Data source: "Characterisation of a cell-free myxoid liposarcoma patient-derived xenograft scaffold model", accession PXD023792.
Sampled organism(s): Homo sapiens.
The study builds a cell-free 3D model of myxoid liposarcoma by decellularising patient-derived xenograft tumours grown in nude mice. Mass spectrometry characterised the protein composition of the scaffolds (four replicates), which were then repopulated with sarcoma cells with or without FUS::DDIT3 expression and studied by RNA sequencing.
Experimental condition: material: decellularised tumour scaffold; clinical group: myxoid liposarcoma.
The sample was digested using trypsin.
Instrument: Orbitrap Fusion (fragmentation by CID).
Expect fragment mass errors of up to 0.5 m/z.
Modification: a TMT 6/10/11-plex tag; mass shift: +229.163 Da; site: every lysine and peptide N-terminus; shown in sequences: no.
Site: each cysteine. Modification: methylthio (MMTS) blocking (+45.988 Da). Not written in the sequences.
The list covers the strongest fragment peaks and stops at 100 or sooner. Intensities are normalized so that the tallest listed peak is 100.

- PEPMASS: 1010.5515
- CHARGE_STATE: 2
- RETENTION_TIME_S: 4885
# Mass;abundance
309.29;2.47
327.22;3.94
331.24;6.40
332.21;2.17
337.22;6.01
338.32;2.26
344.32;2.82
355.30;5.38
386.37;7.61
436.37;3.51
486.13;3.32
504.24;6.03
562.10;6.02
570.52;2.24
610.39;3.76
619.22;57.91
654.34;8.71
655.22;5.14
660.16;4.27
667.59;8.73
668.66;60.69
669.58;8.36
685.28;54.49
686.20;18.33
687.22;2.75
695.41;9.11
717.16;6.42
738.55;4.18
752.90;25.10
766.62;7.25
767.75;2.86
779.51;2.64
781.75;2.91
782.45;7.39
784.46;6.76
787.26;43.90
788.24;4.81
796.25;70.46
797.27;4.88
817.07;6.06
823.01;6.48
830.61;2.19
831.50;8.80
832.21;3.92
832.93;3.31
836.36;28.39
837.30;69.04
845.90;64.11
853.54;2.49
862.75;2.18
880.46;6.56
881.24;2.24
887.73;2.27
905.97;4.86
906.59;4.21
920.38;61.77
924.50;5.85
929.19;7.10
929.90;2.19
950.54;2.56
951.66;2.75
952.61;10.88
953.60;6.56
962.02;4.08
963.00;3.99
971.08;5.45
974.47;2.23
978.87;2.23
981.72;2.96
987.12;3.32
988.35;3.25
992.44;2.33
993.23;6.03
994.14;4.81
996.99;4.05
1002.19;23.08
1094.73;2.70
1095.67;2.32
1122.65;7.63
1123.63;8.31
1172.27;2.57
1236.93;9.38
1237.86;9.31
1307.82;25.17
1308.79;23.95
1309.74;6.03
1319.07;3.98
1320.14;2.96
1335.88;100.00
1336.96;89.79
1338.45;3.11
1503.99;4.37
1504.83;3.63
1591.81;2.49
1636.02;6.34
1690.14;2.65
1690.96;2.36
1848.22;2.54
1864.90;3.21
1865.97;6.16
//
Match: RPLVASVGLNVPASVCY (confident, 99%)
Mods: only the fixed ones
Calculated mass: 2019.0848 Da
Precursor mass error: +1.8 ppm
Share of listed intensity explained: 61%
Cleavage: one end was not made by the enzyme
Annotation: 386.37 b_1, 619.22 b_10^2, 667.59 a_4, 668.66 b_11^2, 685.28 y_6, 686.20 y_6 M+1, 695.41 b_4, 738.55 a_5, 752.90 b_13^2, 766.62 b_5, 767.75 b_5 M+1, 784.46 y_7, 796.25 b_14^2, 845.90 b_15^2, 853.54 b_6, 880.46 y_8-H2O, 920.38 b_16^2, 952.61 b_7, 953.60 b_7 M+1, 1094.73 a_9, 1122.65 b_9, 1236.93 b_10, 1307.82 a_11, 1335.88 b_11, 1336.96 b_11 M+1, 1503.99 b_13, 1504.83 b_13 M+1, 1690.14 b_15, 1690.96 b_15 M+1